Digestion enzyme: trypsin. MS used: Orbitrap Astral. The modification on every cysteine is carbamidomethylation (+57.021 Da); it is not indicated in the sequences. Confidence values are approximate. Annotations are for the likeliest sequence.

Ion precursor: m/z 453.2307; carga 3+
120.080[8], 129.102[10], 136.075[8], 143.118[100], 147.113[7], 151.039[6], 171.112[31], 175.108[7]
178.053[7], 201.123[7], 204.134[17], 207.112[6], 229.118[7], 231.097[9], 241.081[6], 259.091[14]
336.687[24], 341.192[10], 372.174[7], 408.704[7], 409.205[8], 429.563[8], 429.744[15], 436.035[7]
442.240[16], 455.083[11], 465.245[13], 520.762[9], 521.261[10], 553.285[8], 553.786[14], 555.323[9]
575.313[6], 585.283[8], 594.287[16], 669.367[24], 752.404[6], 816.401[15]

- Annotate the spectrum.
  y1 +K	147.113
y2 +G	204.134
y3 +H	341.192
y4 +T	442.240
y5 +L	555.323
y6 +N	669.367
y7 +M(+15.99)	816.401
y7(2+)	408.704
y8(2+) +I	465.245
y10(2+) +EE	594.287
b2 +AV	171.112
y1-18	129.102
y7-64	752.404
y9-18(2+)	520.762
y10-18(2+)	585.283
a2	143.118
internal-VE-28	201.123
internal-VE	229.118
internal-EE-28	231.097
internal-EE-18	241.081
internal-EE	259.091
internal-EEI	372.174
y9-18(2+)+i	521.261

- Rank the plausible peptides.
  AVEEIM(+15.99)NLTHGK, 99%

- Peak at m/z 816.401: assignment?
  That peak, m/z 816.401, is y7: the last 7 residues (MNLTHGK), charge 1+.

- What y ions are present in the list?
  y1, y2, y3, y4, y5, y6, y7, y8 and y10.

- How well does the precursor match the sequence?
  Error in ppm: -0.4 (calculated m/z 453.2309).

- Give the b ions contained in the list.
  b2.